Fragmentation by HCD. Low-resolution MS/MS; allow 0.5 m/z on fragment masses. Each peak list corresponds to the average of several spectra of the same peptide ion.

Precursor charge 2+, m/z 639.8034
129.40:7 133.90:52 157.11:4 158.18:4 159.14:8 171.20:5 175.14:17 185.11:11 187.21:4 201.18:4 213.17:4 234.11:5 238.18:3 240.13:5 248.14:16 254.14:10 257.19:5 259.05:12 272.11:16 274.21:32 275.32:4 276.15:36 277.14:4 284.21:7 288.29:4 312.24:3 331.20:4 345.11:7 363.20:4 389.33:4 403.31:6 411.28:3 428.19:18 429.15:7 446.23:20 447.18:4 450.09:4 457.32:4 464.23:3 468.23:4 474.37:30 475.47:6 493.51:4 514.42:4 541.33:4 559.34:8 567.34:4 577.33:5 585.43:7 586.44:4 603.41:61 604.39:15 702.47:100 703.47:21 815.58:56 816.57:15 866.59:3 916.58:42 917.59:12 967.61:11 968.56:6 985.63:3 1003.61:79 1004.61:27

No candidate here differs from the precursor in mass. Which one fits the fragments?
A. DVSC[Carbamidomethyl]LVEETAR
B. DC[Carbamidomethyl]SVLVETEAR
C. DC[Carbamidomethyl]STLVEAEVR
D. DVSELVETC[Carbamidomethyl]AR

C

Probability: 0.99
Fragment matches:
  702.47 y6
  1003.61 y9
  603.41 y5
  815.58 y7
  916.58 y8
  276.15 b2
  274.21 y2
  474.37 y4
  1004.61 y9+i
  703.47 y6+i
  446.23 b4-18
  175.14 y1
  248.14 a2
  604.39 y5+i
  816.57 y7+i
  917.59 y8+i
  559.34 b5-18
  345.11 b3-18
  585.43 y5-18
  403.31 y3
  475.47 y4+i
  577.33 b5
  257.19 y2-17
  363.20 b3
  157.11 y1-18
  457.32 y4-17
  464.23 b4
  985.63 y9-18